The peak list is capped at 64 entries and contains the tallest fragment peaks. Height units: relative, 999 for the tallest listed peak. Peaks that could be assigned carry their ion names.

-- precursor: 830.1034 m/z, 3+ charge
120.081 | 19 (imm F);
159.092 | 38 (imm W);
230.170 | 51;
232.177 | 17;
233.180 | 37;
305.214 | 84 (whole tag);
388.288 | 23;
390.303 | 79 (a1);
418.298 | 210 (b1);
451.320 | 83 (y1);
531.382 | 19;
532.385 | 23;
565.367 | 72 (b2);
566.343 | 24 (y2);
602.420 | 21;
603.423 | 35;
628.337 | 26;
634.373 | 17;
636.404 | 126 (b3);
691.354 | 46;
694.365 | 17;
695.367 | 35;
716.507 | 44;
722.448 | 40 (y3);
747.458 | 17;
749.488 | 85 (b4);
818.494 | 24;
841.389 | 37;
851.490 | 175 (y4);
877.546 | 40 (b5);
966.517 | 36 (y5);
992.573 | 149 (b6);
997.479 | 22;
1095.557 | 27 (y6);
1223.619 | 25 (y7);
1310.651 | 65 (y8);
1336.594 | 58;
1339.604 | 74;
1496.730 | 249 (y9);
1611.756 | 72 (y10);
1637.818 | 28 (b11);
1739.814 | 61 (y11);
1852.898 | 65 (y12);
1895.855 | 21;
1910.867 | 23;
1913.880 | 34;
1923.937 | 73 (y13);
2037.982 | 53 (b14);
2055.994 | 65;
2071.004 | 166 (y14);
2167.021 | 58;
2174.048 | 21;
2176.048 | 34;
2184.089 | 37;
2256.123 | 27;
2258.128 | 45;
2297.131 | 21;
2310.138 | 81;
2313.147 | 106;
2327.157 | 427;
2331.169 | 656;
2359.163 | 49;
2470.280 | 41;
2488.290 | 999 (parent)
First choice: (+304.21)-IFALQDWSQEDERDK(+304.21), probability 99%
Chemical formula: C98[13C]14H172N24[15N]4O35; Theoretical neutral mass: 2487.2891 Da; Precursor error: -0.3 ppm; Intensity explained: 57%; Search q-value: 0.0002; From protein: Succinate--CoA ligase [ADP-forming] subunit beta, mitochondrial (Sucla2, A0A8I6A1U8); Neutral mass: 2487.288 Da

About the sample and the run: The biological source of the sample is Rattus norvegicus. Sample conditions: material: hippocampus; time: aged (70 weeks old at start); tmt mix: ethanol gavage and water gavage rats; fraction: 17. Proteins were subjected to digestion with trypsin. MS/MS acquired on Q Exactive HF.